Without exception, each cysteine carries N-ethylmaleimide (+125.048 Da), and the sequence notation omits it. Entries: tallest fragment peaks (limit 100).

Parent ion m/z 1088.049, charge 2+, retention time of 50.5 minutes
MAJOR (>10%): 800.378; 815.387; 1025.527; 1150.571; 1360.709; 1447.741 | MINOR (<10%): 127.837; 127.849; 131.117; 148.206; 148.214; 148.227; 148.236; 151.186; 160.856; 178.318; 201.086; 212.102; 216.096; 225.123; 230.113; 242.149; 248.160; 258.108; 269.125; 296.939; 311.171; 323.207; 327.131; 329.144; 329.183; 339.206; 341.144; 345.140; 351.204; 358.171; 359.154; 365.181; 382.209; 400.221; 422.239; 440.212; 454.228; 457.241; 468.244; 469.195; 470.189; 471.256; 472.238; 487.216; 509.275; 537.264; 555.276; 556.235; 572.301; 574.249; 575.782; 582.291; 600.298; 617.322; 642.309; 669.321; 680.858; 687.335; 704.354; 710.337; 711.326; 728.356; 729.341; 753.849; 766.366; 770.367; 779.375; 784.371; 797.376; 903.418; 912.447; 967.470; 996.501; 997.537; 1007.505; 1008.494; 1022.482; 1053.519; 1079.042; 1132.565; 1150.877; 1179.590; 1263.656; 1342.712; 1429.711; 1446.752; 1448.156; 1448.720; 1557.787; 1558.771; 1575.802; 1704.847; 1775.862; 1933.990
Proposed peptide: LQSAAEQSPLPGPVASSSGYTK
Estimated confidence: 99%
Modifications: none
Matched intensity: 83%
Bonds covered: 17 of 21
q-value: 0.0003
Measured neutral mass: 2174.083 Da
Identified fragments:
201.086	AE internal
212.102	SAA-H2O internal
216.096	QS internal
225.123	b2-NH3
230.113	SAA internal
242.149	b2
248.160	y2
258.108	EQ internal
311.171	b3-H2O
327.131	EQS-H2O internal
329.144	AEQ internal
329.183	b3
345.140	EQS internal
351.204	PGPV internal
358.171	QSAA internal
359.154	SAAE internal
382.209	b4-H2O
400.221	b4
422.239	PGPVA internal
454.228	b5-NH3
468.244	y4
471.256	b5
509.275	PGPVAS internal
537.264	y5-H2O
555.276	y5
572.301	a6
582.291	b6-H2O
600.298	b6
642.309	y6
680.858	y14 2+
711.326	b7-NH3
728.356	b7
729.341	y7
797.376	b8-H2O
800.378	y8
815.387	b8
912.447	b9
967.470	y20 2+
996.501	y10
1007.505	b10-H2O
1008.494	b10-NH3
1025.527	b10
1053.519	y11
1079.042	p-H2O 2+
1132.565	y12-H2O
1150.571	y12
1179.590	b12
1263.656	y13
1360.709	y14
1446.752	b15
1447.741	y15
1557.787	y16-H2O
1558.771	y16-NH3
1575.802	y16
1704.847	y17
1775.862	y18

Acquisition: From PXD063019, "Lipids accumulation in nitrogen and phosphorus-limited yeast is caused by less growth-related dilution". The study's record names Yarrowia lipolytica and Rhodotorula toruloides. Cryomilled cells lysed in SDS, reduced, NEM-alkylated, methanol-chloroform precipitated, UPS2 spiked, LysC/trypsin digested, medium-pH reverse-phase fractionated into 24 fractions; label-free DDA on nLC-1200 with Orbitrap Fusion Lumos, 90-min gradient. Sample details: strain: IFO0880; material: cells; method: label-free data-dependent acquisition, Orbitrap Fusion Lumos. For digestion, trypsin was used. Method used for fragmentation: HCD.